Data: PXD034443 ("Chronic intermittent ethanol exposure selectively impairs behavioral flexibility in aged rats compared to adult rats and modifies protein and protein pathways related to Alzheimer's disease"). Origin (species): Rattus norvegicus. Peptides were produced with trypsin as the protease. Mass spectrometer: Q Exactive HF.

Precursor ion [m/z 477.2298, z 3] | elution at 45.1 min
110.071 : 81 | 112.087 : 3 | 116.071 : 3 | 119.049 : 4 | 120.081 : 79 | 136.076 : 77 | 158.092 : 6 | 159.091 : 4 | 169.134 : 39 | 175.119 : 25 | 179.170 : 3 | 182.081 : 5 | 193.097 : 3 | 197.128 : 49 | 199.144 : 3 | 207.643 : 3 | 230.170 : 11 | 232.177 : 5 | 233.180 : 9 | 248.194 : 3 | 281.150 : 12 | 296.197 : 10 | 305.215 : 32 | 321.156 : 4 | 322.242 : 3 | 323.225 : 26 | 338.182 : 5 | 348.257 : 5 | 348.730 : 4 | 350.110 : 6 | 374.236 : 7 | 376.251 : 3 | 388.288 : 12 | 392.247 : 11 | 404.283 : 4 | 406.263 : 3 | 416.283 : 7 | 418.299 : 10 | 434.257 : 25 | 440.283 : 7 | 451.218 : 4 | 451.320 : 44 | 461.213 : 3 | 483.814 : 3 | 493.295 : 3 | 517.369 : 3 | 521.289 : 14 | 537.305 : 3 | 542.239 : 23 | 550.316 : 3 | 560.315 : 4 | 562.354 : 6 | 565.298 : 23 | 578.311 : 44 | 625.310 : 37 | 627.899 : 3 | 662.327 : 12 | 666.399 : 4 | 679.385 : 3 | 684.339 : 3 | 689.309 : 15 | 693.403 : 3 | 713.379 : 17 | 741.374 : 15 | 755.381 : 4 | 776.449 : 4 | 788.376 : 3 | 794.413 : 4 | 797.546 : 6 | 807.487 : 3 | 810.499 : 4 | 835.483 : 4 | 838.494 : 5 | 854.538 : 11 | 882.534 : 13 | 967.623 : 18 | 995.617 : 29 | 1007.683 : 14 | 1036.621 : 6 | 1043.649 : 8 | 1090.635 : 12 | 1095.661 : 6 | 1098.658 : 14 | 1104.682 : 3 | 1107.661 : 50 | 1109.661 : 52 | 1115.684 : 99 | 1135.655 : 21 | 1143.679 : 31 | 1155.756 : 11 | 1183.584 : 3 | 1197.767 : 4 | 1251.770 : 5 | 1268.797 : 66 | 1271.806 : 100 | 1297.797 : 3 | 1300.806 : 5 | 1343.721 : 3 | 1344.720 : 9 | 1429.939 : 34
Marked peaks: 175.119 (y1), 338.182 (y2), 542.239 (y4), 689.309 (y5), 392.247 (b1), 521.289 (b2), 578.311 (b3), 741.374 (b4), 158.092 (y1-17), 321.156 (y2-17), 625.310 (y5-64), 788.376 (y6-64), 493.295 (a2), 550.316 (a3), 713.379 (a4), 112.087 (imm(R-17)), 120.081 (imm(F)), 136.076 (imm(Y)), 305.215 (whole tag)
Ranked matches:
* (+304.21)-SEGYFGM(+15.99)YR (confidence 99%)
Mods: a TMTpro tag on the N-terminus and oxidation on M7; Chemical formula: C58[13C]7H93N13[15N]2O19S; Error: +0.5 ppm; Bonds covered: 7 of 8; Protein match: Mitochondrial glutamate carrier 1 (Slc25a22, A0A0G2K5L2); Stretches of unproven order: G6-M7